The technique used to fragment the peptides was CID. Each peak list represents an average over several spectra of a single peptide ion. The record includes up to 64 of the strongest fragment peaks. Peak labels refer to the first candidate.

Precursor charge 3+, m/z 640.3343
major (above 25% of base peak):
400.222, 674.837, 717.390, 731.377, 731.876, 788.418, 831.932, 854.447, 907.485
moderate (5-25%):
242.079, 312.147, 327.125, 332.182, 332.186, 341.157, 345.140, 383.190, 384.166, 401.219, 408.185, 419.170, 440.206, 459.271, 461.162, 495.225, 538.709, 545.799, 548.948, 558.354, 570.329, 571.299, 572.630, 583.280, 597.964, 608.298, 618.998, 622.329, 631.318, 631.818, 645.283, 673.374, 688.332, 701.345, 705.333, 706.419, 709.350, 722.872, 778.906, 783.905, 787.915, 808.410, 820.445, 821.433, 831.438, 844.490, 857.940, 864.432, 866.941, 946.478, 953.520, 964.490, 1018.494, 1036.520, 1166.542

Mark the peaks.
ion	m/z
y(4)	400.22
y(6) +AV	570.33
y(7) +F	717.39
y(8) +H	854.45
y(9) +V	953.52
y(10)²⁺ +H	545.80
y(12)²⁺ +NG	631.32
y(13)²⁺ +S	674.84
y(14)²⁺ +L	731.38
y(15)²⁺ +I	787.92
y(16)²⁺ +S	831.44
y(17)²⁺ +A	866.94
b(4)	345.14
b(6) +IL	571.30
y(4)-NH3	383.19
y(14)-NH3²⁺	722.87
y(15)-H2O²⁺	778.91
y(17)-H2O²⁺	857.94
b(4)-H2O	327.13
b(5)-H2O	440.21
b(18)-NH3²⁺	864.43
y(4)+i	401.22
y(12)²⁺+i	631.82
y(14)²⁺+i	731.88

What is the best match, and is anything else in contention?
  DAASILSNGHVHFAVPAGR | very strong

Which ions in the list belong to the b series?
b4 and b6.

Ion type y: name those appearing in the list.
y4, y6, y7, y8, y9, y10, y12, y13, y14, y15, y16 and y17.

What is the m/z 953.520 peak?
It is y(9) at m/z 953.520: the last 9 residues (VHFAVPAGR), charge 1+.